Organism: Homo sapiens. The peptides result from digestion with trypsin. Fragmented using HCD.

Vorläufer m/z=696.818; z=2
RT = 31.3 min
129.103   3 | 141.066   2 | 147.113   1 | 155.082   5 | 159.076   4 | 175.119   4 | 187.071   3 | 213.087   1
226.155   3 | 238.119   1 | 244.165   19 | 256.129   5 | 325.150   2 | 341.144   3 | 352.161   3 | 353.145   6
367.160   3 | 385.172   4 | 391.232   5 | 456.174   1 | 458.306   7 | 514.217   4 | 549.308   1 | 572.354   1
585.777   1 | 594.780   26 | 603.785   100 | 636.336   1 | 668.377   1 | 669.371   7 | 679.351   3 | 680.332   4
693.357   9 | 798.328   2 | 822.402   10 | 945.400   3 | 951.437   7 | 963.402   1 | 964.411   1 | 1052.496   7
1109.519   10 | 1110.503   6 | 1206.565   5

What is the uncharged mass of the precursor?
Result 1391.621 Da; calc: (m/z − 1.00728) × 2.

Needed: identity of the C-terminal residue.
Lysine, K.

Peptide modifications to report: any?
No reportable modification.

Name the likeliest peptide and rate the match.
GEPGTEEGSASFPK
Probability correct: 0.99

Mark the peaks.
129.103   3 y1-H2O | 141.066   2 unknown | 147.113   1 y1 | 155.082   5 internal-PG | 159.076   4 a2 | 175.119   4 unknown | 187.071   3 b2 | 213.087   1 unknown
226.155   3 y2-H2O | 238.119   1 unknown | 244.165   19 y2 | 256.129   5 a3 | 325.150   2 unknown | 341.144   3 b4 | 352.161   3 unknown | 353.145   6 unknown
367.160   3 unknown | 385.172   4 internal-EPGT | 391.232   5 y3 | 456.174   1 unknown | 458.306   7 unknown | 514.217   4 internal-PGTEE | 549.308   1 y5 | 572.354   1 unknown
585.777   1 unknown | 594.780   26 y12-H2O 2+ | 603.785   100 y12 2+ | 636.336   1 y6 | 668.377   1 unknown | 669.371   7 unknown | 679.351   3 unknown | 680.332   4 unknown
693.357   9 y7 | 798.328   2 unknown | 822.402   10 y8 | 945.400   3 unknown | 951.437   7 y9 | 963.402   1 unknown | 964.411   1 unknown | 1052.496   7 y10
1109.519   10 y11 | 1110.503   6 unknown | 1206.565   5 y12

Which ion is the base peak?
The peak at m/z 603.785 belongs to y12 2+, i.e. the last 12 residues (PGTEEGSASFPK), charge 2+.

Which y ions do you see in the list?
y1, y2, y3, y5, y6, y7, y8, y9, y10, y11 and y12.